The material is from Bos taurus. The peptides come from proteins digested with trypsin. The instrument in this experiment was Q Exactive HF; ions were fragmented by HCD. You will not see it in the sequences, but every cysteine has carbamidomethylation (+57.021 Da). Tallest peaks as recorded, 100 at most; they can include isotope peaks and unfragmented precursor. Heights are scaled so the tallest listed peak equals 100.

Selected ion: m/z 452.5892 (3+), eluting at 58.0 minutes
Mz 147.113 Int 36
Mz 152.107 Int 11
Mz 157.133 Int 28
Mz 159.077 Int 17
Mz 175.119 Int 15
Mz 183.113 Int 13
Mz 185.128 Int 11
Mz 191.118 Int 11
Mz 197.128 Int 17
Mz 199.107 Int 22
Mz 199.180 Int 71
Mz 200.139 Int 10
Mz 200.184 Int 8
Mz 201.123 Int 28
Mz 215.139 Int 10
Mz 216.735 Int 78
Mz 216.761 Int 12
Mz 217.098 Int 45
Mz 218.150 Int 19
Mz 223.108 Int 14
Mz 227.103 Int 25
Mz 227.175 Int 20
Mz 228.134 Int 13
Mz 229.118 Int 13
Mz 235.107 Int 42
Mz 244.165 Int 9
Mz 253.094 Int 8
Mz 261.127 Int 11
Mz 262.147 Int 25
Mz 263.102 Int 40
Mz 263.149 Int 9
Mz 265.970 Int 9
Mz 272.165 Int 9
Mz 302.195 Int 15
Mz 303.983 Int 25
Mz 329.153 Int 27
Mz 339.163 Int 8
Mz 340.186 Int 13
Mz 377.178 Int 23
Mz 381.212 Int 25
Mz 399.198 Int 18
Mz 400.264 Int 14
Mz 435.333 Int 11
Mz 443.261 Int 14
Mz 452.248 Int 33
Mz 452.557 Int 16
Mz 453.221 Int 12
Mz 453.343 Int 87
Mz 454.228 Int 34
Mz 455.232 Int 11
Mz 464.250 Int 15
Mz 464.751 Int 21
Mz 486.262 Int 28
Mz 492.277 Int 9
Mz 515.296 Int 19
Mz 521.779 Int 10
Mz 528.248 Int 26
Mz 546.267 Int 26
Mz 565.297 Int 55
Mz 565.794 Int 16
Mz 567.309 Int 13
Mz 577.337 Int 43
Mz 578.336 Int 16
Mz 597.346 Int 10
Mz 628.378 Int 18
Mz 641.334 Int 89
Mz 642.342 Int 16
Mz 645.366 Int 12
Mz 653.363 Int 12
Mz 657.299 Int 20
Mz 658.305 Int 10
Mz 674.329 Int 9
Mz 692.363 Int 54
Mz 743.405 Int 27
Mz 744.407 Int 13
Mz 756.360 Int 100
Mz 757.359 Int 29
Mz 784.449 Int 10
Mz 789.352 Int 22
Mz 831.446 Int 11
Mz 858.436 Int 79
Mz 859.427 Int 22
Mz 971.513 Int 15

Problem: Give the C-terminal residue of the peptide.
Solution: Lysine (K).

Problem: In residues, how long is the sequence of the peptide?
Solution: 12 residues long.

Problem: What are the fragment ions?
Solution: 147.113 [y1], 199.180 [a2], 200.184 [a2+i], 227.175 [b2], 244.165 [y2], 400.264 [y3], 486.262 [y8^2], 515.296 [y4], 521.779 [y9^2], 565.297 [y10^2], 565.794 [y10^2+i], 628.378 [y5], 743.405 [y6], 744.407 [y6+i], 858.436 [y7], 971.513 [y8]

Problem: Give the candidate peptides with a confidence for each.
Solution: LLSAIDDIDRPK (confident, 99%)